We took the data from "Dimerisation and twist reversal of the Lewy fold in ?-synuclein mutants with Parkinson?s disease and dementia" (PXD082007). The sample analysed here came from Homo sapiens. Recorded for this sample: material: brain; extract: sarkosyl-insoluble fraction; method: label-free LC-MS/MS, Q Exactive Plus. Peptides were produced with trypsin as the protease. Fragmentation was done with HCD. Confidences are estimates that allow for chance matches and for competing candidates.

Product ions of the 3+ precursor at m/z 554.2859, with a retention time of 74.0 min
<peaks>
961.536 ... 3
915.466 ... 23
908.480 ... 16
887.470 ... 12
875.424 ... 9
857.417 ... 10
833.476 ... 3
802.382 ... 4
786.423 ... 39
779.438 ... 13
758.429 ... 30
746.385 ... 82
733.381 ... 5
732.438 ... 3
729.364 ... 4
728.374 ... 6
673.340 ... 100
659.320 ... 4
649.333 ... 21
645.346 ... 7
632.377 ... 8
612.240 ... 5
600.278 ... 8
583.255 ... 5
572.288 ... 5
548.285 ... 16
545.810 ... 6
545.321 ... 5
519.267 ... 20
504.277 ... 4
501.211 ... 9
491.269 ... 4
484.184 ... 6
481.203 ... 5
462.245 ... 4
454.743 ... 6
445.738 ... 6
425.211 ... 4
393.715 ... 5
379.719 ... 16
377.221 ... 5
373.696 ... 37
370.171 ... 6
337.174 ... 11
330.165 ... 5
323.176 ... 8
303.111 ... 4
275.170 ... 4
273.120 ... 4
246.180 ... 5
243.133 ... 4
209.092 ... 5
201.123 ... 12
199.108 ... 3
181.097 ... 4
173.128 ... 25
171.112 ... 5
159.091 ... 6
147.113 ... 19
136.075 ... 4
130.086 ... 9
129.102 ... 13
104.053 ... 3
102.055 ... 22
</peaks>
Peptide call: ARAYGPGIEPTGNMVK
Estimated probability: 99%
Theoretical neutral mass: 1659.8403 Da | Precursor mass error: -2.6 ppm | Intensity explained: 74% | From protein: Filamin-A (FLNA, P21333) | Location: 284-299 | Observed mass: 1659.836 Da | Residues the ladder does not order: A1-Y4, P6-G7
Peaks accounted for:
<peaks>
961.536 ... 3 ?
915.466 ... 23 b9
908.480 ... 16 ?
887.470 ... 12 a9
875.424 ... 9 y8
857.417 ... 10 y8-H2O
833.476 ... 3 ?
802.382 ... 4 ?
786.423 ... 39 b8
779.438 ... 13 ?
758.429 ... 30 a8
746.385 ... 82 y7
733.381 ... 5 ?
732.438 ... 3 ?
729.364 ... 4 y7-NH3
728.374 ... 6 y7-H2O
673.340 ... 100 b7
659.320 ... 4 ?
649.333 ... 21 y6
645.346 ... 7 a7
632.377 ... 8 ?
612.240 ... 5 ?
600.278 ... 8 int. PTGNMV
583.255 ... 5 ?
572.288 ... 5 ?
548.285 ... 16 y5
545.810 ... 6 ?
545.321 ... 5 ?
519.267 ... 20 b5
504.277 ... 4 ?
501.211 ... 9 int. PTGNM
491.269 ... 4 y4
484.184 ... 6 ?
481.203 ... 5 ?
462.245 ... 4 b4
454.743 ... 6 ?
445.738 ... 6 ?
425.211 ... 4 ?
393.715 ... 5 b8++
379.719 ... 16 ?
377.221 ... 5 y3
373.696 ... 37 y7++
370.171 ... 6 int. PTGN
337.174 ... 11 b7++
330.165 ... 5 ?
323.176 ... 8 ?
303.111 ... 4 int. GNM
275.170 ... 4 ?
273.120 ... 4 int. TGN
246.180 ... 5 y2
243.133 ... 4 int. IE
209.092 ... 5 ?
201.123 ... 12 ?
199.108 ... 3 int. PT
181.097 ... 4 int. PT-H2O
173.128 ... 25 ?
171.112 ... 5 int. GI
159.091 ... 6 ?
147.113 ... 19 y1
136.075 ... 4 imm(Y)
130.086 ... 9 y1-NH3
129.102 ... 13 y1-H2O
104.053 ... 3 imm(M)
102.055 ... 22 imm(E)
</peaks>